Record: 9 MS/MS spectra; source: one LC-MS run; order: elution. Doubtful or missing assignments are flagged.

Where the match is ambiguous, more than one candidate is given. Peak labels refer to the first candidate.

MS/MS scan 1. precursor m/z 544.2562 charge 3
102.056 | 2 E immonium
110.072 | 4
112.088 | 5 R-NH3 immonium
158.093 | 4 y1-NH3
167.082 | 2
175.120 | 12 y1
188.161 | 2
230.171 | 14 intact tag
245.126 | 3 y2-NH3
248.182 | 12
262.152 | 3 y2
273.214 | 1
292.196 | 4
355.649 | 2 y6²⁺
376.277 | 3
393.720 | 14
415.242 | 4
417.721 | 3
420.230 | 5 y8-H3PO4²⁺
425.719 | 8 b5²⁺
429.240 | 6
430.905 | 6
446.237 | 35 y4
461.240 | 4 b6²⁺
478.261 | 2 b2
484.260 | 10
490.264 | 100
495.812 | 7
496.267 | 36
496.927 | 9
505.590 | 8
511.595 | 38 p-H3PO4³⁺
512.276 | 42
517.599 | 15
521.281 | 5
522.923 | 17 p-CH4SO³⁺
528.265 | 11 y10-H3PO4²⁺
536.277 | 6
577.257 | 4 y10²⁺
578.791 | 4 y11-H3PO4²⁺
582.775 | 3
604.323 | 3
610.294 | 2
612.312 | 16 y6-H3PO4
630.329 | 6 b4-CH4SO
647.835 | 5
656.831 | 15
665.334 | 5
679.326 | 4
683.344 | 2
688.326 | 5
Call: [TMT6plex]-M[Oxidation]TSERAPS[Phospho]PSSR (very high, 99%)
Precursor error: +5.1 ppm
Backbone bonds with an ion: 6 of 11

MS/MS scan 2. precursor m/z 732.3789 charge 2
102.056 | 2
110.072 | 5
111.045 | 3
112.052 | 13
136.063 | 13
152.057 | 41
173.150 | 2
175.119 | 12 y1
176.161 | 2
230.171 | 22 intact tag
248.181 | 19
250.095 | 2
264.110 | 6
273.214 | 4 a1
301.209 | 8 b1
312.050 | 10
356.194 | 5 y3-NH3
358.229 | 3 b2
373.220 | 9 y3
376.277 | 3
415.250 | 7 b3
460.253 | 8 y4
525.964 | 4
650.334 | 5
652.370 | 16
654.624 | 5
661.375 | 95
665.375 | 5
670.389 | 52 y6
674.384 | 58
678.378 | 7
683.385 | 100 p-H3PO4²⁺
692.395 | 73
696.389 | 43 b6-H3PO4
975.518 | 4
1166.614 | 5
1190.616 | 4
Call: [TMT6plex]-AGGPTT[Phospho]PLSPTR (high, 85%); or [TMT6plex]-AGGPT[Phospho]TPLSPTR (very low, 15%)
Same sequence; the site is what is uncertain.
Precursor error: +3.3 ppm
Backbone bonds with an ion: 7 of 11

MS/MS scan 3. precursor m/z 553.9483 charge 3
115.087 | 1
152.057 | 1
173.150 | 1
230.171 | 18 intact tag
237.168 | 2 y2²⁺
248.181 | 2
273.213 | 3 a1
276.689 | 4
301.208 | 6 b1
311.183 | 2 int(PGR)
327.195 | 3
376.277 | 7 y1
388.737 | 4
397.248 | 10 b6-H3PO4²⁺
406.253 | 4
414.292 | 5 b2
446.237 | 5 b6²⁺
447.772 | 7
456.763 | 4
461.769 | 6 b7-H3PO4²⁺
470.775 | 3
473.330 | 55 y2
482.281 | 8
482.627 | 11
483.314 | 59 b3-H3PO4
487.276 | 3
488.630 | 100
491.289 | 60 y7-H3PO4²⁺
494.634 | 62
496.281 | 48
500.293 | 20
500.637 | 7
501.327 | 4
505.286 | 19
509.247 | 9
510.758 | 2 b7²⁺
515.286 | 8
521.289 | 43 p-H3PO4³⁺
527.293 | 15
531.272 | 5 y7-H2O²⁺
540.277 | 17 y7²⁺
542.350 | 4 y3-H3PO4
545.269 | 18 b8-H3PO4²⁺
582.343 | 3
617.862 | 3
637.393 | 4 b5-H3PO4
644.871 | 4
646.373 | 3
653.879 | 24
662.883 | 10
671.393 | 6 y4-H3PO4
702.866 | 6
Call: [TMT6plex]-ALS[Phospho]PGRES[Phospho]PK[TMT6plex] (very high, 99%)
Precursor error: +1.9 ppm
Backbone bonds with an ion: 7 of 9

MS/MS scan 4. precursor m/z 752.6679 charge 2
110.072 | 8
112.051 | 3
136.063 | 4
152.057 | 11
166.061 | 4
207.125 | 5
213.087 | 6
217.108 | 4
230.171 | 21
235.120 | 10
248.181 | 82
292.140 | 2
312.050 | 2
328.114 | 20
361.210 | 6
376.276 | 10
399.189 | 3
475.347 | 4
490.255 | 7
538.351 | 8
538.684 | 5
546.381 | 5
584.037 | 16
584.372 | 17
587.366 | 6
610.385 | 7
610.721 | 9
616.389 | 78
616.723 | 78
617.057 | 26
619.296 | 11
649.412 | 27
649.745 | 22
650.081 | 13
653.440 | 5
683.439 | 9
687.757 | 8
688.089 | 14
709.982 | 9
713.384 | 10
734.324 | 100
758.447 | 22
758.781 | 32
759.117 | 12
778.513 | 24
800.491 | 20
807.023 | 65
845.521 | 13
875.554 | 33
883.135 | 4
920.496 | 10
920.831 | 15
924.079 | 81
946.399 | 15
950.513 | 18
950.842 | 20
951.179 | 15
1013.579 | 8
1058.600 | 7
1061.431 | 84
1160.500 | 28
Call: no reliable match

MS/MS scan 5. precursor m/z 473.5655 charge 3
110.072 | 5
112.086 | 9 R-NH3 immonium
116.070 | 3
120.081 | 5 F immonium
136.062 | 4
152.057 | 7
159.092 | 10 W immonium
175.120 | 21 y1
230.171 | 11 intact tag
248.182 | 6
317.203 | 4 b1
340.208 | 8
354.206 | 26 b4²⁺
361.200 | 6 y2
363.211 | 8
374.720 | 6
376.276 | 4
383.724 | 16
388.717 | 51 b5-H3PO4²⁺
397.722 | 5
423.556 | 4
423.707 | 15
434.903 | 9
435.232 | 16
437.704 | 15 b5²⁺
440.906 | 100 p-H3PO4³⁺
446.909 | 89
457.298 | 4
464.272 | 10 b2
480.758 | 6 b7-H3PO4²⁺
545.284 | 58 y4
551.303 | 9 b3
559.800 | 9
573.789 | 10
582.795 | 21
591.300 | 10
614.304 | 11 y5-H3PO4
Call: [TMT6plex]-SFSRS[Phospho]PSWR (very high, 99%)
Precursor error: +2.8 ppm
Backbone bonds with an ion: 7 of 8

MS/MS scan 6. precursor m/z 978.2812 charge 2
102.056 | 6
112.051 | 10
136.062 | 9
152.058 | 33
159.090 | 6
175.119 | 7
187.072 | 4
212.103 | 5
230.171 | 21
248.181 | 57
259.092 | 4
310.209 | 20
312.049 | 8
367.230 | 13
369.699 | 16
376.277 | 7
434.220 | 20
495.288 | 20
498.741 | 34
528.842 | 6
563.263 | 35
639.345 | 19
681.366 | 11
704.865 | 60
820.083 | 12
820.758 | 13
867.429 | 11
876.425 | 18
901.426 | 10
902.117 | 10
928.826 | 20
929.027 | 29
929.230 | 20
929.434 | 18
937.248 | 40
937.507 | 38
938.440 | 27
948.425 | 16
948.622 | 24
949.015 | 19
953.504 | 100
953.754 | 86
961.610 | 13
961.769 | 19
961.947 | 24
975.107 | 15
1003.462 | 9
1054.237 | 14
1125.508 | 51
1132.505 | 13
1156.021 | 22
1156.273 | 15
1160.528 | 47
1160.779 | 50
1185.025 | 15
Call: unassigned

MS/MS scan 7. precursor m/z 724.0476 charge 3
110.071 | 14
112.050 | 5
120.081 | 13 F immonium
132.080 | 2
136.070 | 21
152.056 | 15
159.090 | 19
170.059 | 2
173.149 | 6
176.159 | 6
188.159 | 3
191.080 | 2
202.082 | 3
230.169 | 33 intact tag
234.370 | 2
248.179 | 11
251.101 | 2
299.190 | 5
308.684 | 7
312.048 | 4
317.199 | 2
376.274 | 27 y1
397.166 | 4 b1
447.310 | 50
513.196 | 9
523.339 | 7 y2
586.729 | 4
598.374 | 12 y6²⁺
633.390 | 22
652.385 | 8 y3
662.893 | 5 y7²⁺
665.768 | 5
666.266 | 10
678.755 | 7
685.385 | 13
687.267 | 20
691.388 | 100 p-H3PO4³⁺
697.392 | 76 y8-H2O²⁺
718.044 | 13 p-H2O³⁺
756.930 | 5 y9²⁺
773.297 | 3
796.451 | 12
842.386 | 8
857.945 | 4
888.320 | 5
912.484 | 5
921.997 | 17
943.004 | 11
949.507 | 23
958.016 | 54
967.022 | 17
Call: [TMT6plex]-S[Phospho]FNTSESK[TMT6plex]VEFK[TMT6plex] (low, 60%); or [TMT6plex]-SFNTS[Phospho]ESK[TMT6plex]VEFK[TMT6plex] (very low, 10%); or none of these (very low, 30%)
Same sequence; the site is what is uncertain.

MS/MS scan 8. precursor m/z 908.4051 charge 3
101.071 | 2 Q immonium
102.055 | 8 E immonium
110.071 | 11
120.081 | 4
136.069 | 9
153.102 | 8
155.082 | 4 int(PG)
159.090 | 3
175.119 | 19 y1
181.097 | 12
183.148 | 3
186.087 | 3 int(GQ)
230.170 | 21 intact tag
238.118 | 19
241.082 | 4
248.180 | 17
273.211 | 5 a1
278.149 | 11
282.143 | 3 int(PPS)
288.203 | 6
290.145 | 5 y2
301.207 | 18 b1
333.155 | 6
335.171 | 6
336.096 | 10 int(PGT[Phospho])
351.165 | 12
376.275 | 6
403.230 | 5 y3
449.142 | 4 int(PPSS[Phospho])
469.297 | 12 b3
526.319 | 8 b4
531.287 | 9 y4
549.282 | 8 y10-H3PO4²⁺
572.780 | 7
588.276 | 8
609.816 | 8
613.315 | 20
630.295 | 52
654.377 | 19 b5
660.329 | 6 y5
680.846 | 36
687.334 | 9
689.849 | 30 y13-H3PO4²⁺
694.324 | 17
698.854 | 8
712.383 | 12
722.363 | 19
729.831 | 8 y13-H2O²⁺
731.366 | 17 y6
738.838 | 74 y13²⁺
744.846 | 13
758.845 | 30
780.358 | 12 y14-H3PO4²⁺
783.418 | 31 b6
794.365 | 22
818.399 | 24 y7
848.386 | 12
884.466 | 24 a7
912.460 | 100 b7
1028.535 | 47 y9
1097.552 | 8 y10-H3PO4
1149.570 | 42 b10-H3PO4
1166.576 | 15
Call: [TMT6plex]-APAGQEEPGT[Phospho]PPSS[Phospho]PLSAEQLDR (high, 95%)
Precursor error: -5.7 ppm
Backbone bonds with an ion: 15 of 22

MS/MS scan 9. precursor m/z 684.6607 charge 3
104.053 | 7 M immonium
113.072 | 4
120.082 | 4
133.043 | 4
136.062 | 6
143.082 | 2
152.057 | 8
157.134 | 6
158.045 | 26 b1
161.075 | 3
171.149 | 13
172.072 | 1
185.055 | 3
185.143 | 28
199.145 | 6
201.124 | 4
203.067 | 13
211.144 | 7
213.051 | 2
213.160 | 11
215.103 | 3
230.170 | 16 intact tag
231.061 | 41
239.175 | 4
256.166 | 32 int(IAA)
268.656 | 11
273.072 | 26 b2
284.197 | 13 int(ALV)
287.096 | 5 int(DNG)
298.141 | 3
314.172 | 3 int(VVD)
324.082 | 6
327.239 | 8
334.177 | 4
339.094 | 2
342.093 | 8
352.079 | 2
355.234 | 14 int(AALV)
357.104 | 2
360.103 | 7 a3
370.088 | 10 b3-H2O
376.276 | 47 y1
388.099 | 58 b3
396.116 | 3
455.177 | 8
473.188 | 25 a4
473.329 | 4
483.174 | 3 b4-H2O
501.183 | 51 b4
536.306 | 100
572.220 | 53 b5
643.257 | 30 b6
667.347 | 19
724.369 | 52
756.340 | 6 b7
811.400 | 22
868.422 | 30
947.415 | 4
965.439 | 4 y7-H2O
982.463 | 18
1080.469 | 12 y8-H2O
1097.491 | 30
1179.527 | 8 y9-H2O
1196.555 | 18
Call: [+42.0106]-DDDIAALVVDNGSGMC[+58.0055]K[+229.1629] (high, 90%)

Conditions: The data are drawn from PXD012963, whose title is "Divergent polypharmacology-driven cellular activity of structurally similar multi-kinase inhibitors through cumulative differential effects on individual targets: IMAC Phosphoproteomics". The sample analysed here came from Homo sapiens. Sample details: strain: NCI-H1155; material: cells; health: lung cancer cell line; dose: 1 µM; time: 3 h; extract: IMAC phosphopeptide enrichment; tmt channels: DMSO vehicle, foretinib, cabozantinib (duplicates each). The proteins had been digested by trypsin. Acquired on Q Exactive.